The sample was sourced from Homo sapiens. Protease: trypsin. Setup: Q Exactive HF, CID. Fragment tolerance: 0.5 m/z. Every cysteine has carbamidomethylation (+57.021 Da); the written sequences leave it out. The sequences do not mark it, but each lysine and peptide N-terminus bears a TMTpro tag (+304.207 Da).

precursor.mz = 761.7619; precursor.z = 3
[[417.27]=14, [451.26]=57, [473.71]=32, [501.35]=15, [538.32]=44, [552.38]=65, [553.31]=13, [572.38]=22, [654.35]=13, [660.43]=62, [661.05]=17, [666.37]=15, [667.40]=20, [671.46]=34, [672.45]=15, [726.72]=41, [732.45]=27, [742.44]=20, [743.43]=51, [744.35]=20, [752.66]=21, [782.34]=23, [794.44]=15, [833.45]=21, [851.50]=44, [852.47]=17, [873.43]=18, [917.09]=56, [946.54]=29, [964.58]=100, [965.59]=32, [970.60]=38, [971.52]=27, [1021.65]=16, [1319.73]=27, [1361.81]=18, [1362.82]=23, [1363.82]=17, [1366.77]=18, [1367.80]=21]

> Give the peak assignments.
- y1 +K, 451.26
- y2 +S, 538.32
- y3 +Q, 666.37
- y4 +Q, 794.44
- y9, 1319.73
- y9 2+, 660.43
- b6, 851.50
- b7 +I, 964.58
- b14 2+, 873.43
- b15 2+ +S, 917.09
- b6-H2O, 833.45
- a3, 552.38
- y15 2+ or b7-H2O, 946.54
- b7 M+1, 965.59

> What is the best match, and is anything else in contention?
STSLASIPGEEIQQSK
Assignment confidence: 99%

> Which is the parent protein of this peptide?
Neurabin-1 (PPP1R9A, Q9ULJ8), residues 286 to 301.

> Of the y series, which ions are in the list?
y1, y2, y3, y4 and y9.